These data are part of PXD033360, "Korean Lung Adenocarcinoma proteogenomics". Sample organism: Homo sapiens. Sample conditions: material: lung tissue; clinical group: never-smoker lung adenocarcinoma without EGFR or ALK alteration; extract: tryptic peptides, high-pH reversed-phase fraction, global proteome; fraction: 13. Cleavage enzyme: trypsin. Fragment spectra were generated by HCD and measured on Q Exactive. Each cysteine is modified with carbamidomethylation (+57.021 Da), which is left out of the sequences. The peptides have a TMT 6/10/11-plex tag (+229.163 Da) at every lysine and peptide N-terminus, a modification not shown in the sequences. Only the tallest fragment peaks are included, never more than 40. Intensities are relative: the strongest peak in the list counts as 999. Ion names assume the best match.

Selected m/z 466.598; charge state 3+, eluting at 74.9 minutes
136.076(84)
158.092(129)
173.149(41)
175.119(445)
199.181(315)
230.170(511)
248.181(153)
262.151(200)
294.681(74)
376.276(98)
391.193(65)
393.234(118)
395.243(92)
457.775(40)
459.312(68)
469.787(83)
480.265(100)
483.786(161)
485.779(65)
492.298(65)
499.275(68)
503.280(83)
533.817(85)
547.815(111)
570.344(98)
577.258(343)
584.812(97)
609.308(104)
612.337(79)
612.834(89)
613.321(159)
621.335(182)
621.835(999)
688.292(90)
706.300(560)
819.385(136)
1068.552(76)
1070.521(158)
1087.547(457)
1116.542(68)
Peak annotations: 136.076 = imm. Y, 158.092 = y1-NH3, 175.119 = y1, 230.170 = tag ion, 393.234 = b1, 395.243 = y4++, 480.265 = b2, 483.786 = b4++, 503.280 = y6++, 547.815 = b5++, 609.308 = b3, 612.337 = b6++, 612.834 = b6++ 13C
First choice: YSEKQER
P(correct): 99%
Also possible: none in contention
Mods: only the fixed ones | Intensity explained: 30% | Backbone bonds with an ion: 6 of 6 | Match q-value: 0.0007 | Species: Homo sapiens | Measured neutral mass: 1396.772 Da